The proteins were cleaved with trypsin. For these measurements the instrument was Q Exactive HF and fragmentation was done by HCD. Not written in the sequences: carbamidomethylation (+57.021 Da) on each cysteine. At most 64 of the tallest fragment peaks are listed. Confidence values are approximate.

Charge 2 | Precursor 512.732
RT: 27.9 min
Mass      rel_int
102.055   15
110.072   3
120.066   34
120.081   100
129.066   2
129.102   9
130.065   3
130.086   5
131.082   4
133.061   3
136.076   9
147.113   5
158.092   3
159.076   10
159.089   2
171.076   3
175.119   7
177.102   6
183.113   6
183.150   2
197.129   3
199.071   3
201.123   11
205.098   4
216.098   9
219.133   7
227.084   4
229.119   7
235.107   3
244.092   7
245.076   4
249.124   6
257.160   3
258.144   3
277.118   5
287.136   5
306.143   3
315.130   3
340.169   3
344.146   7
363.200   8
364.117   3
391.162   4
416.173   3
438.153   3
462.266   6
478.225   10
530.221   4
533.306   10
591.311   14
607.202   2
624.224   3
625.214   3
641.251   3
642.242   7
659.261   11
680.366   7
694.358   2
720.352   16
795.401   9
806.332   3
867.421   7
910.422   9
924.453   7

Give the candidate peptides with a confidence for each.
1. TNAENEFVT (99%)

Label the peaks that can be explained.
102.055 → y1-H2O
120.066 → y1
120.081 → immonium F
199.071 → b2-NH3
201.123 → y2-H2O
216.098 → b2
219.133 → y2
244.092 → EN internal
249.124 → EF-CO internal
277.118 → EF internal
287.136 → b3
315.130 → NAE internal
391.162 → NEF internal
416.173 → b4
530.221 → b5
641.251 → b6-H2O
642.242 → b6-NH3
659.261 → b6
806.332 → b7

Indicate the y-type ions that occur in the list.
y1 and y2.

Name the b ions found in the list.
b2, b3, b4, b5, b6 and b7.